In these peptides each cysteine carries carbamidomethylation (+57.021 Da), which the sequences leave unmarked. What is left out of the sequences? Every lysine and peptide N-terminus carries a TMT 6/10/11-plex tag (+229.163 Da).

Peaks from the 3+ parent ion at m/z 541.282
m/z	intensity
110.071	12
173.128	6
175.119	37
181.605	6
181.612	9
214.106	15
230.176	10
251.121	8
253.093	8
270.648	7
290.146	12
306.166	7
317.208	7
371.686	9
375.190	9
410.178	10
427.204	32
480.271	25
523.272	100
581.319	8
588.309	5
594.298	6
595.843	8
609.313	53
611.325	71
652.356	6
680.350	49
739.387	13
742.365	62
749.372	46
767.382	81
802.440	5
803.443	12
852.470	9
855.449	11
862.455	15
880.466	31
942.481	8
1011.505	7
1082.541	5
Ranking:
  SYEASLMALHDR, 0.99
Cleavages seen: 9 of 11 | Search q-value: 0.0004 | Measured neutral mass: 1620.824 Da | Residues whose order the peaks leave open: S1-E3
Identified fragments: 175.119: y1, 290.146: y2, 427.204: y3, 214.106: y3^2, 270.648: y4^2, 611.325: y5, 306.166: y5^2, 742.365: y6, 371.686: y6^2, 855.449: y7, 942.481: y8, 609.313: b3, 680.350: b4, 767.382: b5, 880.466: b6, 1011.505: b7, 1082.541: b8, 410.178: y3-NH3, 594.298: y5-NH3, 749.372: b5-H2O, 862.455: b6-H2O, 581.319: a3, 852.470: a6, 253.093: int(HD), 110.071: imm. H

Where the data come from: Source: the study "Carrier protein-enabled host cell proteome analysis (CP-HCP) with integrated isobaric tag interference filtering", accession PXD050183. Taxonomy: Escherichia coli. Recorded for this sample: strain: DH5-alpha; material: cell lysate digest; medium: LB broth. Digested with trypsin. How were the spectra acquired? On Orbitrap Fusion, using HCD.